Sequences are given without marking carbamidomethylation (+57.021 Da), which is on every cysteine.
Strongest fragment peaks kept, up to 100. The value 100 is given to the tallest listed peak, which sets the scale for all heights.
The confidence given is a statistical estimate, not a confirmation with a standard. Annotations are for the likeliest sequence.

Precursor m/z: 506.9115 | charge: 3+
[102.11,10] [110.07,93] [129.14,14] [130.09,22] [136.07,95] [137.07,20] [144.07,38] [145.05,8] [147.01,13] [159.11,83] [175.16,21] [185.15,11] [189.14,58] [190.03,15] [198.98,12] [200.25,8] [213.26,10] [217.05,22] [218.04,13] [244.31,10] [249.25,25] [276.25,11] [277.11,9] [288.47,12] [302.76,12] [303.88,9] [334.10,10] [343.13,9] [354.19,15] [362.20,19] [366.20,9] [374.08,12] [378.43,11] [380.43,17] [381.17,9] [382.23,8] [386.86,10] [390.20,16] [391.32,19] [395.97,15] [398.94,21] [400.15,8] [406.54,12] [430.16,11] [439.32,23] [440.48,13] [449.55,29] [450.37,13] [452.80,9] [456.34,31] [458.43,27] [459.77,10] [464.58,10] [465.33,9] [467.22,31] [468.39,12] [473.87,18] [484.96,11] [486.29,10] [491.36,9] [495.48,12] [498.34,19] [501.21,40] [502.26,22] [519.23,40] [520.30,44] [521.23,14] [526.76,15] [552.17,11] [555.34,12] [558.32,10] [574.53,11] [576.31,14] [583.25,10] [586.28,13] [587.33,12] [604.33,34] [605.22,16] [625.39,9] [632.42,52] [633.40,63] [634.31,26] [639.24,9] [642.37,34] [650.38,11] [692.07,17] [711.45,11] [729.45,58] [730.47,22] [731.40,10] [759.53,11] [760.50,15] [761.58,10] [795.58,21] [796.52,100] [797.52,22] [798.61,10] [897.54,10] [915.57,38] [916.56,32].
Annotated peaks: imm(H) (110.07) | imm(W) (159.11) | y1 (175.16) | b5(2+) (302.76) | b3 (354.19) | b6(2+) (395.97) | y4 (456.34) | y8(2+) (458.43) | b4 (467.22) | b4 13C (468.39) | precursor-H2O(3+) (501.21) | y5 (555.34) | b5 (604.33) | b5 13C (605.22) | y6 (642.37) | y7 (729.45) | y7 13C (730.47) | y8 (915.57)
Matches:
1. HTDLHWSSVGHSR, probability 99%
Error: +0.2 ppm
Intensity explained: 28%
Cleavages seen: 8 of 12
Organism: Toxoplasma gondii
Precursor neutral mass: 1517.713 Da
Residues whose order the peaks leave open: H1-D3, G10-S12

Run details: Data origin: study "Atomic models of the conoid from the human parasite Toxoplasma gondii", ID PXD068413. The sample was taken from Toxoplasma gondii. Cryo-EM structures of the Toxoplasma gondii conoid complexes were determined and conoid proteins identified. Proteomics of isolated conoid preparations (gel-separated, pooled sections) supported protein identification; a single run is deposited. Proteolysis: trypsin. For these measurements the instrument was Orbitrap Eclipse. MS2 resolution: low (0.5 m/z tolerance).